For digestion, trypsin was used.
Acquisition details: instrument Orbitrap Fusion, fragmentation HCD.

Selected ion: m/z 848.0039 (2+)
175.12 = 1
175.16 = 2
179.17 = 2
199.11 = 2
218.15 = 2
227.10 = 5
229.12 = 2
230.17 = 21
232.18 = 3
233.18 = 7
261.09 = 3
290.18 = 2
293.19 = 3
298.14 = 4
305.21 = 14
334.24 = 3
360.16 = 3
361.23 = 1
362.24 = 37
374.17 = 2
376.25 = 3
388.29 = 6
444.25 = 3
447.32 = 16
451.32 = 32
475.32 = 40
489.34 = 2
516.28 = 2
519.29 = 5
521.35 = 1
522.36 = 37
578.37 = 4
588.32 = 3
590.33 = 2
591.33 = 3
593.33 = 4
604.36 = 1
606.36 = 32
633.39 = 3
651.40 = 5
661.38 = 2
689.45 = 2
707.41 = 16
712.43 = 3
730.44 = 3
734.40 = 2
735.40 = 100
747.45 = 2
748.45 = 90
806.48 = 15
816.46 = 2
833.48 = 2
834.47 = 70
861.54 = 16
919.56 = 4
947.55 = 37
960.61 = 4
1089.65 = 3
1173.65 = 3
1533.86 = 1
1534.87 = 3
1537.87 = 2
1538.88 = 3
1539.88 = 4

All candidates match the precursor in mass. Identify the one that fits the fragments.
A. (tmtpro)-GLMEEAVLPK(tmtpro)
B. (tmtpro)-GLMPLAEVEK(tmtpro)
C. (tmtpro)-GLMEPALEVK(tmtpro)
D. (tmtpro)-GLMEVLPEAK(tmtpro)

The answer is D. Ion matches (b and y): 7 for A, 5 for B, 7 for C and 14 for D.

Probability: 0.99
Matched peaks:
199.11  internal PE-CO
227.10  internal PE
229.12  internal EV
261.09  internal ME
298.14  internal PEA
305.21  tag ion
334.24  a1+
360.16  internal MEV
362.24  b1+
374.17  internal LME
447.32  a2+
451.32  y1+
475.32  b2+
522.36  y2+
578.37  a3+
606.36  b3+
633.39  y3-H2O+
651.40  y3+
707.41  a4+
730.44  y4-H2O+
735.40  b4+
748.45  y4+
806.48  a5+
816.46  b5-H2O+
834.47  b5+
861.54  y5+
919.56  a6+
947.55  b6+
960.61  y6+
1089.65  y7+
1173.65  b8+